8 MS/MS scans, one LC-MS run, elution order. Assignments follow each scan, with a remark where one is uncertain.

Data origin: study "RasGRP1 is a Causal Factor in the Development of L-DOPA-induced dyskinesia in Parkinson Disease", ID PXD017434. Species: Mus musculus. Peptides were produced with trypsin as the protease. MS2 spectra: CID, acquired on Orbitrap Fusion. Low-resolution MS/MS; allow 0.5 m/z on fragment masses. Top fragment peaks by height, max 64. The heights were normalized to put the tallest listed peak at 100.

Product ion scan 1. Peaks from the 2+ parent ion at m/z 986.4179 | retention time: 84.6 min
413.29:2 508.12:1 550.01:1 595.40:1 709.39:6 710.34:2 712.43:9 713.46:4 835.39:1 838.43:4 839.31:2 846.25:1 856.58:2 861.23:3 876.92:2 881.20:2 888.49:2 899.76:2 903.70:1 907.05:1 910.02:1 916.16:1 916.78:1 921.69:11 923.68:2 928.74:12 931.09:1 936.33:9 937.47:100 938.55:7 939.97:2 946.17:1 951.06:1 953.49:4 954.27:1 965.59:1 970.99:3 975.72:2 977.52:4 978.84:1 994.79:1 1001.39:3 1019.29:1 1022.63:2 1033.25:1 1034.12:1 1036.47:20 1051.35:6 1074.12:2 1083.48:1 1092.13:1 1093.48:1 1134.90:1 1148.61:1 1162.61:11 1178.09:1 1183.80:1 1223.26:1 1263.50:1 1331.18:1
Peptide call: [+229.1629]-MFSNPDN[+0.9840]GSPAMT[+79.9663]HR - very weak, 30%
Annotated peaks:
| m/z | ion |
|---|---|
| 709.39 | b4 |
| 710.34 | b4 M+1 |
| 838.43 | y8-98 |
| 839.31 | y8-98 M+1 |
| 861.23 | y7-18 |
| 921.69 | b6 |
| 936.33 | y8 |
| 937.47 | p-98^2 |
| 953.49 | y9-98 |
| 977.52 | p-18^2 |
| 1036.47 | b7 |
| 1051.35 | y9 |
| 1162.61 | b9-18 |

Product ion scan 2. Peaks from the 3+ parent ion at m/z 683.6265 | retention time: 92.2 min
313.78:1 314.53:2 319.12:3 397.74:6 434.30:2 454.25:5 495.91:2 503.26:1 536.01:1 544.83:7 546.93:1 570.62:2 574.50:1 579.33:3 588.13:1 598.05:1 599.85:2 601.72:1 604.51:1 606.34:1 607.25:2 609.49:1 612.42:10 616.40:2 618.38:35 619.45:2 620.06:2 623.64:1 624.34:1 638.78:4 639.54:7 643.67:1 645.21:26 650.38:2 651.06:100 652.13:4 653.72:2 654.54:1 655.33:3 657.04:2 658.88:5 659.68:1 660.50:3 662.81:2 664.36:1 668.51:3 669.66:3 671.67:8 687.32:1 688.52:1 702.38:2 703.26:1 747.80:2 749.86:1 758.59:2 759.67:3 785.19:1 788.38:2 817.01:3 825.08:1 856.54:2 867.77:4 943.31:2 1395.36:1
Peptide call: [+229.1629]-S[+79.9663]RTAS[+79.9663]LTSAAS[+79.9663]IDGSR - weak, 50%; else [+229.1629]-SRT[+79.9663]AS[+79.9663]LTSAAS[+79.9663]IDGSR - very weak, 20%; else [+229.1629]-S[+79.9663]RT[+79.9663]ASLTSAAS[+79.9663]IDGSR - very weak, 5%; else [+229.1629]-S[+79.9663]RTAS[+79.9663]LT[+79.9663]SAASIDGSR - very weak, 5%
The fragments leave the site open.
Annotated peaks for the first candidate:
| m/z | ion |
|---|---|
| 319.12 | y3 |
| 397.74 | b5-98^2 |
| 434.30 | y4 |
| 454.25 | b6-98^2 |
| 579.33 | y11^2 |
| 651.06 | p-98^3 |
| 653.72 | y12-18^2 |
| 662.81 | y12^2 |
| 668.51 | b10^2 |
| 759.67 | b12-98^2 |
| 817.01 | b13-98^2 |

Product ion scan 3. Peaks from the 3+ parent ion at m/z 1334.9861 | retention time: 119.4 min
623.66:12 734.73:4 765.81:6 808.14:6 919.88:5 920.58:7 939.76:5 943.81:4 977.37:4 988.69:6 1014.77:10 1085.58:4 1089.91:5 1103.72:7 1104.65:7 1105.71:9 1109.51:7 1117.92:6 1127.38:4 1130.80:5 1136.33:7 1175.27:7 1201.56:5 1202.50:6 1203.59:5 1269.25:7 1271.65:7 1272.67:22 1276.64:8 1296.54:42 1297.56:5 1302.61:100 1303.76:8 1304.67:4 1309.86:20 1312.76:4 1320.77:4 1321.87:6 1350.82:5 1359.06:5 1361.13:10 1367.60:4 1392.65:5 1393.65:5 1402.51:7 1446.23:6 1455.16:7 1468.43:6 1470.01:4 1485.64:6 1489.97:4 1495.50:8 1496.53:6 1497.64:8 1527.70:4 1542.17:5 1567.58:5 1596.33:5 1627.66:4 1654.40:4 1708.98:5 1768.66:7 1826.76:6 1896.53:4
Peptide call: [+229.1629]-GSPGSIQGTPC[+57.0215]PGTQLGPQPAASPSQLPADQS[+79.9663]PHTLR as its M+1 isotope - moderate, 70%; else [+229.1629]-GSPGSIQGTPC[+57.0215]PGTQLGPQPAAS[+79.9663]PSQLPADQSPHTLR as its M+1 isotope - very weak, 5%
The fragments leave the site open.
Annotated peaks for the first candidate:
| m/z | ion |
|---|---|
| 623.66 | y5 |
| 977.37 | y18^2 |
| 1014.77 | b9 |
| 1089.91 | y20^2 |
| 1103.72 | y10-98 |
| 1104.65 | y9 |
| 1201.56 | y10 |
| 1350.82 | b12-18 |

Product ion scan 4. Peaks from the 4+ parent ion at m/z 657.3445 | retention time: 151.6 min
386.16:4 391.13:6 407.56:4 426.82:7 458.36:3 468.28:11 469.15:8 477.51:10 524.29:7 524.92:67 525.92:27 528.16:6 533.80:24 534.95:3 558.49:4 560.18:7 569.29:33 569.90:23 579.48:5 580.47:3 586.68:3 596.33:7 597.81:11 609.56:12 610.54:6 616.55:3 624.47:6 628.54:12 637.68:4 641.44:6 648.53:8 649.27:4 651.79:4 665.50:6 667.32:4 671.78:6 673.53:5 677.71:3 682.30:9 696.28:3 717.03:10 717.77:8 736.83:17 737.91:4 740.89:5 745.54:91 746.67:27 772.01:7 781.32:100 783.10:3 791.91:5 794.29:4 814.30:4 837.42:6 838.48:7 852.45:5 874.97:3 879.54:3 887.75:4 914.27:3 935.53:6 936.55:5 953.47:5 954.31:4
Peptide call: [+229.1629]-TGMYVATLAGSQS[+79.9663]PK[+229.1629]PLMVH - strong, 95%; else [+229.1629]-TGMYVAT[+79.9663]LAGSQSPK[+229.1629]PLMVH - very weak, 5%
The fragments leave the site open.
Matched intensity: 46%
Order taken from the database: T1-Y4, V5-A6, T7-L8, S11-Q12, S13-K15, P16-L17, M18-H20
Annotated peaks for the first candidate:
| m/z | ion |
|---|---|
| 386.16 | y3 |
| 477.51 | y6^2 or b7^2 |
| 533.80 | b8^2 |
| 569.29 | b9^2 |
| 596.33 | y5 |
| 597.81 | b10^2 |
| 609.56 | y8^2 |
| 682.30 | b4 |
| 717.03 | y10^2 |
| 736.83 | y11-17^2 or y11-18^2 |
| 745.54 | y11^2 |
| 781.32 | b5 or y12^2 |
| 852.45 | b6 |

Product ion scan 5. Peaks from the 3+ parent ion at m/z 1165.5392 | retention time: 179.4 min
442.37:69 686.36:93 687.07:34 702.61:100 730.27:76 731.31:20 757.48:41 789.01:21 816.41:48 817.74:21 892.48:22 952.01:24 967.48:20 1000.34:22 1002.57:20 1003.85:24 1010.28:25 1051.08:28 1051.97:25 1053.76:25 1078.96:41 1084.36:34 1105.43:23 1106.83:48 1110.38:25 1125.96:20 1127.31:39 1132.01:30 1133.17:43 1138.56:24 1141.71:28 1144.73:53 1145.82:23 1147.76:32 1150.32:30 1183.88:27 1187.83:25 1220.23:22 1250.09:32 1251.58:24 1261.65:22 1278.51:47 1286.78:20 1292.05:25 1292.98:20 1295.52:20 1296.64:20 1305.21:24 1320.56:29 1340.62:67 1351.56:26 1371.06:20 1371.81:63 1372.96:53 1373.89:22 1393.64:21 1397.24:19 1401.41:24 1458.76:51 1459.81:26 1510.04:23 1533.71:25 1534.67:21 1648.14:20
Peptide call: [+229.1629]-TPS[+79.9663]QQSNILDN[+0.9840]GQEDVSPSGQWNPYPLGR - weak, 60%; else [+229.1629]-TPS[+79.9663]QQSN[+0.9840]ILDNGQEDVSPSGQWNPYPLGR - very weak, 10%
Annotated peaks for the first candidate:
| m/z | ion |
|---|---|
| 442.37 | y4 |
| 686.36 | y12^2 |
| 702.61 | y6 |
| 730.27 | y13^2 |
| 816.41 | y7 |
| 892.48 | y16-18^2 |
| 1002.57 | y8 |
| 1010.28 | b16-18^2 |
| 1053.76 | b17-18^2 |
| 1133.17 | p-98^3 |
| 1187.83 | y10 |
| 1261.65 | b9-17 |
| 1278.51 | b9 |
| 1371.81 | y12 |
| 1372.96 | y12 M+1 |
| 1393.64 | b10 |
| 1458.76 | y13 |
| 1459.81 | y13 M+1 |

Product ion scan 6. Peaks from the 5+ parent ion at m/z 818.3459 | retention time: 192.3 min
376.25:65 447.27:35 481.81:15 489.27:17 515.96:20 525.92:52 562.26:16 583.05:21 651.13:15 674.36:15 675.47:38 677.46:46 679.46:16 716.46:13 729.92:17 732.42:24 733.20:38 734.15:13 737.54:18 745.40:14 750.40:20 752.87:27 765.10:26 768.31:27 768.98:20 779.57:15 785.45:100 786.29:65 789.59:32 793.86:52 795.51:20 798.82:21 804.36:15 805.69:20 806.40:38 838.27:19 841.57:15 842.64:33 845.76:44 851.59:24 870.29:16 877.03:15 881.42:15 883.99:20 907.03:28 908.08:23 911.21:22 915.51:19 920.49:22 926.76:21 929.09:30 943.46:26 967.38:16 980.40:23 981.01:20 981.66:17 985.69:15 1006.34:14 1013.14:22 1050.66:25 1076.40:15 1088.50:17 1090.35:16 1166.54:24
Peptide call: [+229.1629]-GQTYATEWSDDES[+79.9663]GNPFGGNEAN[+0.9840]GGANPFEDDAK[+229.1629] as its M+1 isotope - weak, 50%; else [+229.1629]-GQTYATEWSDDES[+79.9663]GNPFGGN[+0.9840]EANGGANPFEDDAK[+229.1629] as its M+1 isotope - very weak, 15%; else [+229.1629]-GQTYATEWSDDES[+79.9663]GN[+0.9840]PFGGNEANGGANPFEDDAK[+229.1629] as its M+1 isotope - very weak, 10%; else [+229.1629]-GQTYATEWSDDES[+79.9663]GNPFGGNEANGGAN[+0.9840]PFEDDAK[+229.1629] as its M+1 isotope - very weak, 10%
Annotated peaks for the first candidate:
| m/z | ion |
|---|---|
| 376.25 | y1 |
| 447.27 | y2 |
| 525.92 | y7^2 |
| 562.26 | y3 |
| 675.47 | y11^2 |
| 677.46 | y4 |
| 679.46 | b4 |
| 732.42 | b5-18 |
| 750.40 | b5 |
| 768.31 | y13^2 |
| 798.82 | p-98^5 |
| 806.40 | y5 |
| 980.40 | b7 |
| 1050.66 | y7 |
| 1166.54 | b8 |

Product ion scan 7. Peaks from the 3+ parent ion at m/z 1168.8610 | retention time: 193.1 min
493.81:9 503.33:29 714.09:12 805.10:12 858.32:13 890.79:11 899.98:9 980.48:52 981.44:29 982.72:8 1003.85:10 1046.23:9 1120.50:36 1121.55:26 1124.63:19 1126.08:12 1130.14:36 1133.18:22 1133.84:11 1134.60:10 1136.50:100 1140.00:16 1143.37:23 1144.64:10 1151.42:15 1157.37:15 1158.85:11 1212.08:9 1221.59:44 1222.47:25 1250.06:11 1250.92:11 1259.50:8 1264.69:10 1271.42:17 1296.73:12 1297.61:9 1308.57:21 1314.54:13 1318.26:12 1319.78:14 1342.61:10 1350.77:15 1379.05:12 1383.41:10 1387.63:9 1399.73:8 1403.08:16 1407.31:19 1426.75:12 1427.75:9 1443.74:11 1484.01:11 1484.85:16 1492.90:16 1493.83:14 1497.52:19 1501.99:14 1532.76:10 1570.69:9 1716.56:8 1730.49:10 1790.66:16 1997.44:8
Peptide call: [+229.1629]-SGSEYNLPAFMSLYS[+79.9663]PTETPSGSSTTPSSGR - moderate, 75%; else [+229.1629]-SGSEYNLPAFMS[+79.9663]LYSPTETPSGSSTTPSSGR - very weak, 5%; else [+229.1629]-SGSEYNLPAFMSLYSPT[+79.9663]ETPSGSSTTPSSGR - very weak, 5%
The fragments leave the site open.
Annotated peaks for the first candidate:
| m/z | ion |
|---|---|
| 503.33 | y5 |
| 858.32 | y17^2 |
| 980.48 | b7 |
| 981.44 | b7 M+1 |
| 1120.50 | y12 |
| 1121.55 | y12 M+1 |
| 1130.14 | y22-98^2 |
| 1136.50 | p-98^3 |
| 1221.59 | y13 |
| 1222.47 | y13 M+1 |
| 1264.69 | b22-98^2 |
| 1319.78 | y25^2 |
| 1350.77 | y14 |
| 1426.75 | b11 |
| 1427.75 | b11 M+1 |
| 1492.90 | b26-18^2 |
| 1501.99 | b26^2 |

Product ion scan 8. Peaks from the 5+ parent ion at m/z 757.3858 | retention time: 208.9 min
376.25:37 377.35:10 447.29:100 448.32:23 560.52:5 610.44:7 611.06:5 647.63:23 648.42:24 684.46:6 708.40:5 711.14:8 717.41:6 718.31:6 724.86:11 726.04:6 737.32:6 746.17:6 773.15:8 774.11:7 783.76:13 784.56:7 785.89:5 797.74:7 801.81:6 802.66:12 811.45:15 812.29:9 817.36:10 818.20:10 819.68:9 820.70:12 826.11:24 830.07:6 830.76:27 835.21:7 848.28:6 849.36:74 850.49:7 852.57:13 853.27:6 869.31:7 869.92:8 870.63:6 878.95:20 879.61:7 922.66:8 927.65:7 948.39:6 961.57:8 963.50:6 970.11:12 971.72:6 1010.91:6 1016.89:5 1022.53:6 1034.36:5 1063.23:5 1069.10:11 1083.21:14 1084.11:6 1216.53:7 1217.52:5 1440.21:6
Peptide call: [+229.1629]-HLSNVSSTGSIDMVDS[+79.9663]PQLATLADEVSASLAK[+229.1629] as its M+1 isotope - very weak, 35%; else [+229.1629]-HLSNVSSTGS[+79.9663]IDMVDSPQLATLADEVSASLAK[+229.1629] as its M+1 isotope - very weak, 20%; else [+229.1629]-HLSNVSST[+79.9663]GSIDMVDSPQLATLADEVSASLAK[+229.1629] as its M+1 isotope - very weak, 10%; else [+229.1629]-HLSNVSS[+79.9663]TGSIDMVDSPQLATLADEVSASLAK[+229.1629] as its M+1 isotope - very weak, 10%
The fragments leave the site open.
Annotated peaks for the first candidate:
| m/z | ion |
|---|---|
| 376.25 | y1 |
| 377.35 | y1 M+1 |
| 447.29 | y2 |
| 448.32 | y2 M+1 |
| 560.52 | y3 |
| 610.44 | y10^2 |
| 647.63 | y4 |
| 717.41 | y12^2 |
| 849.36 | b6-18 |
| 970.11 | b17-98^2 |
| 1034.36 | b18-98^2 |
| 1063.23 | y18^2 |
| 1083.21 | b18^2 |
| 1440.21 | b26-98^2 |